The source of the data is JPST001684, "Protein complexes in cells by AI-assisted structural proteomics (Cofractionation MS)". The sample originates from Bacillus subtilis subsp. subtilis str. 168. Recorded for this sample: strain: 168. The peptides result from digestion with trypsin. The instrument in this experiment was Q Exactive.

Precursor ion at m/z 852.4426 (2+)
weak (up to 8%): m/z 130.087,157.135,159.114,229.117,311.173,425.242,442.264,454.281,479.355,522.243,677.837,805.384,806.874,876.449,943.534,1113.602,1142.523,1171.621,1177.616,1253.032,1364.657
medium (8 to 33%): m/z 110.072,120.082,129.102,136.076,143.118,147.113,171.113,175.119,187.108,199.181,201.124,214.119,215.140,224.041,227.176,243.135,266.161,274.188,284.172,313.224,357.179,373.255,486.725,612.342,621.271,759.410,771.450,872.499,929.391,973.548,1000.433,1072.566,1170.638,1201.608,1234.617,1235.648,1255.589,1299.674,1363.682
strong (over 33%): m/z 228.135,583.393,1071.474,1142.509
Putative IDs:
#1 LGGLEGGM[Oxidation]TTGMPIVVR - confident, 99%
PTMs: oxidation on M8
Theoretical neutral mass: 1702.8746 Da
Backbone bonds with an ion: 12 of 16
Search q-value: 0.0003
Taxon: Bacillus subtilis
Explained peaks:
- y1, 175.12
- y2, 274.19
- y3, 373.26
- y5, 583.39
- y7, 771.45
- y8, 872.50
- y9, 973.55
- y11, 1177.62
- y12, 1234.62
- y13, 1363.68
- b2, 171.11
- b3, 228.14
- y11-CH4SO, 1113.60
- y12-CH4SO, 1170.64
- y13-CH4SO, 1299.67
- a2, 143.12
- internal-GGLE, 357.18